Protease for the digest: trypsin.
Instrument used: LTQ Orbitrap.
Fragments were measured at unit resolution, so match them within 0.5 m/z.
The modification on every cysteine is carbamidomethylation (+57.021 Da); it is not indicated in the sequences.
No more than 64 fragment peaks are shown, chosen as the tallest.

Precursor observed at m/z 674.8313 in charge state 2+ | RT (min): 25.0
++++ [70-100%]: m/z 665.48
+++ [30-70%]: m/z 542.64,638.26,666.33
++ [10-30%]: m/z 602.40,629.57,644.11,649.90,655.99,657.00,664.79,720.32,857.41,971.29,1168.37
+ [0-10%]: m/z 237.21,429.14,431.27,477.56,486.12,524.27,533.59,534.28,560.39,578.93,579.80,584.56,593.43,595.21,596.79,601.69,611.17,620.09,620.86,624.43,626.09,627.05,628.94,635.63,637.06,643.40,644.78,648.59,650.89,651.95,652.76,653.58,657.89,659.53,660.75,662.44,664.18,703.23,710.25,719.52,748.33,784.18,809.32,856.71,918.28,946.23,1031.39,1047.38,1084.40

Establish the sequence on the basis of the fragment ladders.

Precursor m/z = 674.8313, charge = 2+, neutral mass = 1347.648 Da.

y series from the C-terminal end, starting value H2O + H+ (19.018):
y ion 431.27: +412.25 = unidentified residues
y ion 560.39: +129.12 = E
y ion 720.32: +159.93 = C(+57.02)
y ion 857.41: +137.09 = H
y ion 971.29: +113.88 = N
y ion 1084.40: +113.11 = L/I
Beyond the last y ion, up to the whole peptide (MH+): 264.26 = a gap, perhaps T + Y

Take a proton (1.007) as the start and read the b series from the N-terminus:
b ion 918.28: +917.27 = unidentified residues
b ion 1031.39: +113.11 = L/I
b ion 1168.37: +136.98 = H
The whole peptide (MH+ - H2O) lies 162.27 above the last b ion, matching unidentified residues

Sequence with mass gaps: <264.26>LNHCELH<162.27>. L = Leu or Ile.

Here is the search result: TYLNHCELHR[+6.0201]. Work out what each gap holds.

264.26 = TY (calculated 264.111)
162.27 = R[+6.0201] (calculated 162.121)
Calculated mass 1347.645 Da; observed 1347.648 Da.

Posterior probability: 0.99
Fragment assignments: a2 = 237.21; y6^2 = 429.14; y3 = 431.27; y7^2 = 486.12; y8^2 = 542.64; y4 = 560.39; b5-18 = 611.17; y9^2 = 624.43; precursor-18^2 = 665.48; y5-17 = 703.23; y5 = 720.32; y6 = 857.41; b7 = 918.28; y7 = 971.29; b8 = 1031.39; y8 = 1084.40; b9 = 1168.37